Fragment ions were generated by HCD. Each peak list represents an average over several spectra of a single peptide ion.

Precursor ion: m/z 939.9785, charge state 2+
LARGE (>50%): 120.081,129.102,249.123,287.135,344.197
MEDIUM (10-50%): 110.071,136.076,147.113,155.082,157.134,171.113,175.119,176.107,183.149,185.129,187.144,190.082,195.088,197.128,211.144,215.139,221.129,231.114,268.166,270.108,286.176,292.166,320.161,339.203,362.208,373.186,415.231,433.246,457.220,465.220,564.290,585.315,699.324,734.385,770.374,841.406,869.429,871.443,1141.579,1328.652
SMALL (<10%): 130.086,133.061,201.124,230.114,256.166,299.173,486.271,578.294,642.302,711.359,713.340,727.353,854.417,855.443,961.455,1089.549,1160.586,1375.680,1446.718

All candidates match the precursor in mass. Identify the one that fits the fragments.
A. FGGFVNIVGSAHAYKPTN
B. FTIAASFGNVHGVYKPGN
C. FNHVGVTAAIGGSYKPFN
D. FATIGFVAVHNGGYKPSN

The answer is FTIAASFGNVHGVYKPGN, option B.

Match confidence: almost certain
Annotated peaks: imm H (110.07); imm F (120.08); y1 (133.06); imm Y (136.08); internal-PG (155.08); internal-IA-CO (157.13); internal-IA (185.13); internal-TI-CO (187.14); y2 (190.08); internal-HG (195.09); internal-TI-H2O (197.13); internal-TI (215.14); a2 (221.13); internal-AAS (230.11); b2-H2O (231.11); b2 (249.12); internal-IAA (256.17); internal-TIA-H2O (268.17); y3-NH3 (270.11); internal-TIA (286.18); y3 (287.14); internal-YK (292.17); internal-GVY (320.16); b3-H2O (344.20); b3 (362.21); y4 (415.23); b4 (433.25); internal-HGVY (457.22); b5-H2O (486.27); b11-H2O++ (564.29); y5 (578.29); y7 (734.39); y8-NH3 (854.42); y8 (871.44); y11 (1141.58); y13 (1375.68); y14 (1446.72)